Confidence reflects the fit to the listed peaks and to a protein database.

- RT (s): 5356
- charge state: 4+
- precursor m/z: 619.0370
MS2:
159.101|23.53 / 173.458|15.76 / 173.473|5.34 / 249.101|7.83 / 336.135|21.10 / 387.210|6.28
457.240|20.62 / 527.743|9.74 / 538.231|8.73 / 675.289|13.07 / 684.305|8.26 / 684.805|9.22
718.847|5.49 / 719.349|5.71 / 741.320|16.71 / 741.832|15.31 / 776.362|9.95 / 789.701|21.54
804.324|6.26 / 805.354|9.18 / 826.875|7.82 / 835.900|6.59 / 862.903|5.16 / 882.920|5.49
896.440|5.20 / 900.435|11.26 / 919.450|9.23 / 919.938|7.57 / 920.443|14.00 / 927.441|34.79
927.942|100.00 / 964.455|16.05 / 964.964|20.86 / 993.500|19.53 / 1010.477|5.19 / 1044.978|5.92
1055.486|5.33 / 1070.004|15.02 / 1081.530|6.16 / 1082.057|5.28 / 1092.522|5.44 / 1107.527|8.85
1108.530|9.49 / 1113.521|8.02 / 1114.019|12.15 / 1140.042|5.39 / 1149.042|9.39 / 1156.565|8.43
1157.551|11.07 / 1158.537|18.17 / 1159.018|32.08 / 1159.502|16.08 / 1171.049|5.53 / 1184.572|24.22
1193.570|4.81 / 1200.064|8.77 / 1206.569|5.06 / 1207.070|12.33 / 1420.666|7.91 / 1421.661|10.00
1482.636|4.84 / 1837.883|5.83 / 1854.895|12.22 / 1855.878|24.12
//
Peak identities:
z1 +R	159.101
z3 +DI	387.210
z8	993.500
z9 +N	1107.527
z12 +SPE	1420.666
z14++ +LH	835.900
z15++ +E	900.435
z18++ +TTH	1070.004
z19++ +S	1113.521
z20++ +A	1149.042
c2 +C(cam)A	249.101
c3 +S	336.135
c5 +TT	538.231
c6 +H	675.289
c7 +E	804.324
c9++ +LH	527.743
c12++ +SPE	684.305
c13++ +N	741.320
c16++ +LGL	882.920
c17++ +Y	964.455
c20++ +C(cam)DI	1158.537
c12++ 13C	684.805
c17++ 13C	964.964
z9 13C	1108.530
z19++ 13C	1114.019
z12 13C	1421.661
Hits: {"C(cam)ASTTHELHSPENLGLYC(cam)DIR": "near certain"}
Calculated mass: 2472.1162 Da; Mass error: +1.1 ppm; Intensity explained: 38%; Protein's organism: Mus musculus; Neutral mass: 2472.119 Da

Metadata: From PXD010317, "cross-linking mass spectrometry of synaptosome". Species sampled: Mus musculus. Experimental condition: run type: fraction series; strain: C57BL/6; material: cerebellum; extract: synaptosome fraction; treatment: DSSO cross-linking; fraction: SCX fraction 19. The enzyme used for digestion was trypsin. Recorded with ETD fragmentation (instrument: LTQ Orbitrap Elite).